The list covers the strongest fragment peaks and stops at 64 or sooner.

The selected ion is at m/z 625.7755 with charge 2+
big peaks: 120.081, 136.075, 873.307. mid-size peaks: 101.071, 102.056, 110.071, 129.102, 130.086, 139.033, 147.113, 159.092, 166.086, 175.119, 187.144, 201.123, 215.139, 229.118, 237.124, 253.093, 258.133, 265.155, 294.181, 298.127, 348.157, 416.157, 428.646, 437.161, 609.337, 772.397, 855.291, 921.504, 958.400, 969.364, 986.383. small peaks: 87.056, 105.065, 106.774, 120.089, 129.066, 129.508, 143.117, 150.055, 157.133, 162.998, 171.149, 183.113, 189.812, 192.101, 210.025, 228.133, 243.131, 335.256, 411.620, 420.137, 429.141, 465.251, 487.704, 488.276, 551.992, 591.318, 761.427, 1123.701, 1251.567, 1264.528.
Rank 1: DHYNNNDIVF (prob. 0.98)
Precursor error: +0.1 ppm | Explained intensity: 47% | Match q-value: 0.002 | Specificity: one end was not made by the enzyme
Fragment ions: 87.056 = imm N, 110.071 = imm H, 120.081 = imm F, 136.075 = imm Y, 166.086 = y_1+, 201.123 = DI-CO internal, 229.118 = DI internal, 253.093 = b_2+, 265.155 = y_2+, 416.157 = b_3+, 428.646 = b_7-NH3++, 437.161 = b_7++, 855.291 = b_7-H2O+, 873.307 = b_7+, 969.364 = b_8-NH3+

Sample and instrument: The sample was obtained from Flavobacterium johnsoniae. Sample conditions: strain: CJ1827 (streptomycin-resistant derivative of ATCC 17061); material: cell lysate; medium: Casitone Yeast Extract (CYE); extract: anti-GFP co-immunoprecipitation after DSSO cross-linking. Protein digestion was performed with trypsin. Acquisition was done on Q Exactive Plus. Fragment m/z values are singly charged equivalents where a charge could be assigned, and as recorded otherwise.